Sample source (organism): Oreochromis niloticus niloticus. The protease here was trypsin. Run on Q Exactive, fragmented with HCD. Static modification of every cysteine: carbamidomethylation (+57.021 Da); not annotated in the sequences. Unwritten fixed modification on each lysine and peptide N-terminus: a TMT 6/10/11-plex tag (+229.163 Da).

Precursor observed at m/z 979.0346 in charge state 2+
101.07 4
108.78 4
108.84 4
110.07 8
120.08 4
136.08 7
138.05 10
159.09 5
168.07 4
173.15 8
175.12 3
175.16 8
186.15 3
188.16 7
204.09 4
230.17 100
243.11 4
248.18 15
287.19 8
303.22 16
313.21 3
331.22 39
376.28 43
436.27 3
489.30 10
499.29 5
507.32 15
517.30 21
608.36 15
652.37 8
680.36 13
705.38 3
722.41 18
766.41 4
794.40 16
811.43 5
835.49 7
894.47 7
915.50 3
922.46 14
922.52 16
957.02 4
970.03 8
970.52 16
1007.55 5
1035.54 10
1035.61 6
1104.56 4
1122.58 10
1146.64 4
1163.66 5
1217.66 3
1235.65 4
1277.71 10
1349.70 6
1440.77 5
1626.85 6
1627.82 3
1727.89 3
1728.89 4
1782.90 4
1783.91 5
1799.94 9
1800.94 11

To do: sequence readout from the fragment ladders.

Precursor m/z 979.0346, charge 2+, neutral mass 1956.055 Da.

y ladder, starting at 19.018 for water plus a proton, read from the C-terminus:
y1 376.28: +357.26 = K(+229.16)
y2 507.32: +131.04 = M
y3 608.36: +101.04 = T
y4 722.41: +114.05 = N
y5 835.49: +113.08 = L/I
y6 922.52: +87.03 = S
y7 1035.61: +113.09 = L/I
y8 1163.66: +128.05 = Q
y9 1277.71: +114.05 = N
y10 1440.77: +163.06 = Y
y11 1626.85: +186.08 = W
Beyond the last y ion, up to the whole peptide (MH+): 330.21 = T with the terminal +229.16

b series, N-terminal end first, starting from the mass of a proton (1.007):
b1 331.22: +330.21 = T with the terminal +229.16
b2 517.30: +186.08 = W
b3 680.36: +163.06 = Y
b4 794.40: +114.04 = N
b5 922.46: +128.06 = Q
b6 1035.54: +113.08 = L/I
b7 1122.58: +87.04 = S
b8 1235.65: +113.07 = L/I
b9 1349.70: +114.05 = N
Taking water and the last b ion from MH+ leaves 589.35 = a gap, not read here

So the match is TWYNQLSLNTMK, and its mass works out to 1956.054 Da. The mass differences alone cannot distinguish L from I.

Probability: 99%
Peak annotations: 230.17: intact tag; 376.28: y1; 331.22: b1; 517.30: b2; 722.41: y4; 922.52: y6; 794.40: b4; 303.22: a1; 970.52: p-NH3++; 507.32: y2; 608.36: y3; 922.46: b5; 680.36: b3; 489.30: a2; 1035.54: b6; 1122.58: b7; 1277.71: y9; 652.37: a3; 970.03: p-H2O++; 894.47: a5; 835.49: y5; 136.08: imm. Y; 1626.85: y11; 1035.61: y7; 1349.70: b9; 499.29: b2-H2O; 1163.66: y8; 159.09: imm. W; 1007.55: a6; 1440.77: y10; 1235.65: b8; 243.11: internal NQ; 766.41: a4; 101.07: imm. Q; 1146.64: y8-NH3; 1104.56: b7-H2O; 1217.66: b8-H2O; 705.38: y4-NH3